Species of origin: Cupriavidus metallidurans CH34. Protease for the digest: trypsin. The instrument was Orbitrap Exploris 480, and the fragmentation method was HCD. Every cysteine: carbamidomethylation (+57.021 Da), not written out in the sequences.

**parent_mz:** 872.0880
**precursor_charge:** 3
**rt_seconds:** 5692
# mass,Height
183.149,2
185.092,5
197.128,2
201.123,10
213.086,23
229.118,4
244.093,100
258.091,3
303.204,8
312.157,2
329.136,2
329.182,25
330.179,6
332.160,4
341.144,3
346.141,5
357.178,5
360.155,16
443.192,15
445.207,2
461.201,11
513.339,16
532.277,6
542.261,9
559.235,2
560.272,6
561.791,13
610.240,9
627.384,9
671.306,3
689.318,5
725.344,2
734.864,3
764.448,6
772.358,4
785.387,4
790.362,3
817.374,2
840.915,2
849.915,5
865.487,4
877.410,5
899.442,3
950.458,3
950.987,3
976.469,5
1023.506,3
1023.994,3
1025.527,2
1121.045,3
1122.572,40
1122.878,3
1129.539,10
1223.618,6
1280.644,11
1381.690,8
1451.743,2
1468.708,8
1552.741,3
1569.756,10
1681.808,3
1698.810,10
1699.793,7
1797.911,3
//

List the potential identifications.
AGDLPDFTVETSTGTPCTHNPLGVK
How sure: 99%

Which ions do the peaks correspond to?
* 303.20 = y3
* 513.34 = y5
* 627.38 = y6
* 764.45 = y7
* 865.49 = y8
* 1025.53 = y9
* 1122.57 = y10
* 561.79 = y10++
* 1223.62 = y11
* 1280.64 = y12
* 1381.69 = y13
* 1468.71 = y14
* 734.86 = y14++
* 1569.76 = y15
* 785.39 = y15++
* 1698.81 = y16
* 849.92 = y16++
* 899.44 = y17++
* 1023.51 = y19++
* 1129.54 = y21++
* 244.09 = b3
* 357.18 = b4
* 817.37 = b8
* 1552.74 = y15-NH3
* 1681.81 = y16-NH3
* 840.92 = y16-H2O++
* 329.18 = a4
* 185.09 = internal-PD-CO
* 201.12 = internal-TV
* 213.09 = internal-PD
* 229.12 = internal-DL
* 258.09 = internal-PC
* 360.16 = internal-PDF
* 461.20 = internal-PDFT
* 560.27 = internal-PDFTV
* 610.24 = internal-PCTHN
* 689.32 = internal-PDFTVE

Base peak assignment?
The ion observed at m/z 244.093 is b3. It represents the first 3 residues (AGD), charge 1+.

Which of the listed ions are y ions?
y3, y5, y6, y7, y8, y9, y10, y11, y12, y13, y14, y15, y16, y17, y19 and y21.

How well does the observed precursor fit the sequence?
By calculation the m/z is 872.0866, which means an error of +1.6 ppm.

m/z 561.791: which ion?
mz=561.791; ion=y10++; description=the last 10 residues (PCTHNPLGVK), charge 2+